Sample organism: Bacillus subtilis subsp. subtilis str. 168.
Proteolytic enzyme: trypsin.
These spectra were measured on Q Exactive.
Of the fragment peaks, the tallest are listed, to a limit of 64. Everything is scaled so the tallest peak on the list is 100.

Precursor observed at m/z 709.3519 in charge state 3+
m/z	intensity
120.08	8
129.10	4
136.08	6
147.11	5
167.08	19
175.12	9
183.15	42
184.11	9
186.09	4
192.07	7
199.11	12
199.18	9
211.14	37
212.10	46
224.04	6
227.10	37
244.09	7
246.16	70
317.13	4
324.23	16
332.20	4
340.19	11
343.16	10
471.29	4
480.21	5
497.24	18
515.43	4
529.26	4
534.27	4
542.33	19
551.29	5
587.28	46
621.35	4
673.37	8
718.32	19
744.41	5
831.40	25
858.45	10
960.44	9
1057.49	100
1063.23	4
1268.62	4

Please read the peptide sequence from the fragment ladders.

Charge 3+ and m/z 709.3519 put the neutral mass of the precursor at 2125.034 Da.

Here is the y series, read from the C-terminus and starting from water plus a proton (19.018):
y1 175.12: +156.10 = R
y2 246.16: +71.04 = A
y(n) 587.28: +341.12 = a gap of unknown composition
y(n) 718.32: +131.04 = M
y(n) 831.40: +113.08 = L/I
y(n) 960.44: +129.04 = E
y(n) 1057.49: +97.05 = P
Spacing between the final y ion and MH+: 1068.55 = a gap of unknown composition

b ladder, read from the N-terminal end, beginning with a proton (1.007):
b2 211.14: +210.13 = a gap (could be L/I + P, in either order)
b3 324.23: +113.09 = L/I
b4 471.29: +147.06 = F
b5 542.33: +71.04 = A
b6 673.37: +131.04 = M
b7 744.41: +71.04 = A
b8 858.45: +114.04 = N

b 858.45 plus y 1057.49 differs from the neutral mass plus two protons by 211.11 = a gap (could be N + P, in either order)

The steps fix <210.13>LFAMAN<211.11>PELM<341.12>AR, where a mass stands for residues that they leave open. L = Leu or Ile.

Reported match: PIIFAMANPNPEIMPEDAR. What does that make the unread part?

The gap of 210.13 is PI, calculated 210.137.
The gap of 211.11 is PN, calculated 211.096.
The gap of 341.12 is PED, calculated 341.122.
Total: 2125.034 Da calculated, 2125.034 Da from the precursor.

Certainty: 0.99
Identified fragments: {"175.12": "y1", "246.16": "y2", "587.28": "y5", "718.32": "y6", "831.40": "y7", "960.44": "y8", "1057.49": "y9", "529.26": "y9^2", "211.14": "b2", "324.23": "b3", "471.29": "b4", "542.33": "b5", "673.37": "b6", "744.41": "b7", "858.45": "b8", "183.15": "a2", "184.11": "int NP-28", "186.09": "int AN", "199.11": "int PE-28", "212.10": "int NP", "227.10": "int PE", "317.13": "int MAN", "332.20": "int IFA", "340.19": "int PEI", "120.08": "immonium F"}